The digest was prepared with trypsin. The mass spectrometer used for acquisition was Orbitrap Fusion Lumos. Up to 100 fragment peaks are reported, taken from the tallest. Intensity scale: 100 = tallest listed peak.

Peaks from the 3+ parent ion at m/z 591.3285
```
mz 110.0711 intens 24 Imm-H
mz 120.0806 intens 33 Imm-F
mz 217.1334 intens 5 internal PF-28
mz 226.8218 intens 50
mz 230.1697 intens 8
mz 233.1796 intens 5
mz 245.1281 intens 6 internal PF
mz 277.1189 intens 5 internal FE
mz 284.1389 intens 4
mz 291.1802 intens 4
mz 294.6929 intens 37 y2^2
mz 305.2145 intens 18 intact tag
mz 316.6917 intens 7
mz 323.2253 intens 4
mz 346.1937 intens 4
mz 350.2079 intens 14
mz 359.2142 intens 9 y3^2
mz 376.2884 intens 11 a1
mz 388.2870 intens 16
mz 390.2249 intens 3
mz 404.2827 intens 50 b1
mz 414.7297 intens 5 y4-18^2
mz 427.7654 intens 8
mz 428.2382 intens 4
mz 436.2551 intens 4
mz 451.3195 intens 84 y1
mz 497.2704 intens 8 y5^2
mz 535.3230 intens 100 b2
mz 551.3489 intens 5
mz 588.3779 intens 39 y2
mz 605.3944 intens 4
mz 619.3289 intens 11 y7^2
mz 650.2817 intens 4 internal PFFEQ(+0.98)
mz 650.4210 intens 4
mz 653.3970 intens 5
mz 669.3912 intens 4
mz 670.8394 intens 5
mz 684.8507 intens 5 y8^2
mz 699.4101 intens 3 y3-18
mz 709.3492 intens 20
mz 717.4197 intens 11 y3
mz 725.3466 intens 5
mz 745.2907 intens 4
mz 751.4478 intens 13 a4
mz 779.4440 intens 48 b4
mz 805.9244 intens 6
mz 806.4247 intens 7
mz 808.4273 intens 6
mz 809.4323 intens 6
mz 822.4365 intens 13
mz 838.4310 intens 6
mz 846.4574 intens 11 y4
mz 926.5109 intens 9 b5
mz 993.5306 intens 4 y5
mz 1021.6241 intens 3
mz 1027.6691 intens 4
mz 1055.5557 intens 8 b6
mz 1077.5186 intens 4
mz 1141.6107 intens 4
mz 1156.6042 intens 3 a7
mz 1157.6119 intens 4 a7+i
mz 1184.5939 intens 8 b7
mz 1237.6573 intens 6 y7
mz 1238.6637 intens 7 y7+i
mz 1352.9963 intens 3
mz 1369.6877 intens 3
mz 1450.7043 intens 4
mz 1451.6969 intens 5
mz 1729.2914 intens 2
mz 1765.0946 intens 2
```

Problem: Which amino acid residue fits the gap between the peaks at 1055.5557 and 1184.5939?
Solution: gap=129.0382; residue=glutamine (Q) with deamidation; residue mass=129.0426

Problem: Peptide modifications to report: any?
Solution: Yes. Modification entry: a TMTpro tag on the N-terminus, deamidation on Q7 and a TMTpro tag on K9.

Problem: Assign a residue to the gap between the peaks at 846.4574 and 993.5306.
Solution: That is a gap of 147.0732, so it matches phenylalanine (F) (residue mass 147.0684).

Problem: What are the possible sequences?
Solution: (+304.21)-VMPFFEQ(+0.98)HK(+304.21) 0.99

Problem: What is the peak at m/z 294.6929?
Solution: At m/z 294.6929 the ion is y2^2, which denotes the last 2 residues (HK), charge 2+.

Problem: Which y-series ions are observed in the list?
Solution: y1, y2, y3, y4, y5, y7 and y8.

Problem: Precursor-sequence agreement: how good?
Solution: The error is +0.7 ppm relative to the theoretical m/z of 591.3281.

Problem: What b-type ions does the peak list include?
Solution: b1, b2, b4, b5, b6 and b7.